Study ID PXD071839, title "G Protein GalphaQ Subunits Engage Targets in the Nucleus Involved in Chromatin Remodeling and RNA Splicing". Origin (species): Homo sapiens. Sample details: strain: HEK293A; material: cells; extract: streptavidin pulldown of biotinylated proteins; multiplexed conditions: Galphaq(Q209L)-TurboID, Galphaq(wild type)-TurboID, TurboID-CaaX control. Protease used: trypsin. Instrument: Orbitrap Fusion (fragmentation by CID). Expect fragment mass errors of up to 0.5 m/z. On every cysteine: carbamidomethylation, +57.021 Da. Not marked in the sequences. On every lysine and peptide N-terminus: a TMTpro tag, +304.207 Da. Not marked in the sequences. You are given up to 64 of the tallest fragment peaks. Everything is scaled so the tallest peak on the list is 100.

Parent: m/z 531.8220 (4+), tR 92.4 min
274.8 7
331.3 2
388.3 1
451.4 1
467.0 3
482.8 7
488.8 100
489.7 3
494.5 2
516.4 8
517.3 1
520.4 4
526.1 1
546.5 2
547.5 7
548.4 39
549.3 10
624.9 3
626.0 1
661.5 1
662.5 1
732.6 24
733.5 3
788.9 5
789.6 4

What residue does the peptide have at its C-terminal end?
K, that is, lysine.

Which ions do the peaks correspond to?
547.5 y(4)^2+; 467.0 b(7)^2+; 516.4 b(8)^2+ +V; 732.6 b(9)^2+ +K; 520.4 a(3); 548.4 y(2) or b(3)

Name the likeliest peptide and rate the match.
GEGPDGDVKLPK (99%)

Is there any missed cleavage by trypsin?
n = 1; after K9.